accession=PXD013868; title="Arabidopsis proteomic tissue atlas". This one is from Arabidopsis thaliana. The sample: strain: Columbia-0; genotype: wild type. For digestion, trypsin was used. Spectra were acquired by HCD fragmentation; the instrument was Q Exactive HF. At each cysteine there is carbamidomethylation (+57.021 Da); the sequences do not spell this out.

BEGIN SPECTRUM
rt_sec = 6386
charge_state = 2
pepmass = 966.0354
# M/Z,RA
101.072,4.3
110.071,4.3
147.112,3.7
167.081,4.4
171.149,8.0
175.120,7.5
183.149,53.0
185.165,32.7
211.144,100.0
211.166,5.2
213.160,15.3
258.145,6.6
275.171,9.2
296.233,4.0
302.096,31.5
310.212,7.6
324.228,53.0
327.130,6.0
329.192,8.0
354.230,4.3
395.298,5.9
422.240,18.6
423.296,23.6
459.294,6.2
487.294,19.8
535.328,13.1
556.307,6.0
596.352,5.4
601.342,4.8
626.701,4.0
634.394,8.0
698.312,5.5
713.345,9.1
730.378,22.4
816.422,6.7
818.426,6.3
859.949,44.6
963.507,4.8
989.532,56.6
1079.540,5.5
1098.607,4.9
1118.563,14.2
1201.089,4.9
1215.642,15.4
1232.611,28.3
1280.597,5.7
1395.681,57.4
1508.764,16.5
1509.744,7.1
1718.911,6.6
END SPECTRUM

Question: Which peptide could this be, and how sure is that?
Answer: VIPLIYNEPEEVLFQK, 0.90

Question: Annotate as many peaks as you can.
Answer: internal IP = 211.14, y11 = 1395.68, y8 = 989.53, internal IPL = 324.23, internal IP-CO = 183.15, y14^2 = 859.95, a2 = 185.17, y10 = 1232.61, b4 = 423.30, internal PLIYNE = 730.38, internal PLIY = 487.29, y3 = 422.24, y12 = 1508.76, b2 = 213.16, y9 = 1118.56, y4 = 535.33, y2 = 275.17, y5 = 634.39, b3 = 310.21, y2-NH3 = 258.15, y14 = 1718.91, Imm-Q = 101.07, y1 = 147.11

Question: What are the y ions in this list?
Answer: y1, y2, y3, y4, y5, y8, y9, y10, y11, y12 and y14.

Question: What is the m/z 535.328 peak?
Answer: Ion: y4. m/z: 535.328. Corresponds to the last 4 residues (LFQK), charge 1+.

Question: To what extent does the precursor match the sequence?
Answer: The calculated m/z comes out at 966.0299, for an error of +5.7 ppm.

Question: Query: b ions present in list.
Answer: b2, b3 and b4.